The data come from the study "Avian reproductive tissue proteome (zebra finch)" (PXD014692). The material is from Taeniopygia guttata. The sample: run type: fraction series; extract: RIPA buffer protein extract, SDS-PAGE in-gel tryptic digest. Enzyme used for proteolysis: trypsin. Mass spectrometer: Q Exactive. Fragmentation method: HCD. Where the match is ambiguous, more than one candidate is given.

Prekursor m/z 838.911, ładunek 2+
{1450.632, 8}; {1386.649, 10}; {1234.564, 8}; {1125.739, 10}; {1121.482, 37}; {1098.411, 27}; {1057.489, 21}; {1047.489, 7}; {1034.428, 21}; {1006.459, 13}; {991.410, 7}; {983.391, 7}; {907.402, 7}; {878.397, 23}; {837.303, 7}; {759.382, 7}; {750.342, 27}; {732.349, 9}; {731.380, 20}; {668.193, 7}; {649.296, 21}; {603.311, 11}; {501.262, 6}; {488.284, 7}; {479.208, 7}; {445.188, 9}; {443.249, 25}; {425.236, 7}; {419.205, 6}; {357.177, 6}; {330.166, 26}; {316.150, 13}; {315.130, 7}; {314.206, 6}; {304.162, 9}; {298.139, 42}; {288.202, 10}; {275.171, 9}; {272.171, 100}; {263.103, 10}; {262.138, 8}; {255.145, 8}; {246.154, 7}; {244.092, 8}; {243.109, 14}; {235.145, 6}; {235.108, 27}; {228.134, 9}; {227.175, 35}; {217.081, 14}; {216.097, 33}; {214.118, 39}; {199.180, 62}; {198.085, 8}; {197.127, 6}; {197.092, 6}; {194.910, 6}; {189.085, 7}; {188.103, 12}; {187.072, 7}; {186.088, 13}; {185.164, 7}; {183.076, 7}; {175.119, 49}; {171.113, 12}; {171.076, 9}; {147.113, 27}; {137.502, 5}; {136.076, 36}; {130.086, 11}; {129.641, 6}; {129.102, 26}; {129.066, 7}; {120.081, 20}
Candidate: LLSELDQQTTEM[Oxidation]PR
Posterior probability: 99%
Mods: oxidation on M12
Molecular formula: C69H117N19O27S
Theoretical neutral mass: 1675.8087 Da
Intensity explained: 43%
Bond coverage: 11 of 13
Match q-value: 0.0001
Protein: Double-stranded RNA-binding protein Staufen homolog 1 (STAU1, A0A674G8I8)
Protein positions: 641-654
Organism: Taeniopygia guttata
Measured neutral mass: 1675.807 Da
Order taken from the database: T10-E11
What each peak is: y(1) at 175.119; a(2) at 199.180; b(2) at 227.175; y(2)-NH3 at 255.145; y(2) at 272.171; b(3) at 314.206; int. LSE at 330.166; int. LDQ at 357.177; y(3) at 419.205; b(4)-H2O at 425.236; b(4) at 443.249; int. SELD at 445.188; y(5) at 649.296; y(6) at 750.342; y(7) at 878.397; y(8) at 1006.459; y(9)-CH4SO at 1057.489; y(9) at 1121.482; y(10) at 1234.564; y(12)-CH4SO at 1386.649; y(12) at 1450.632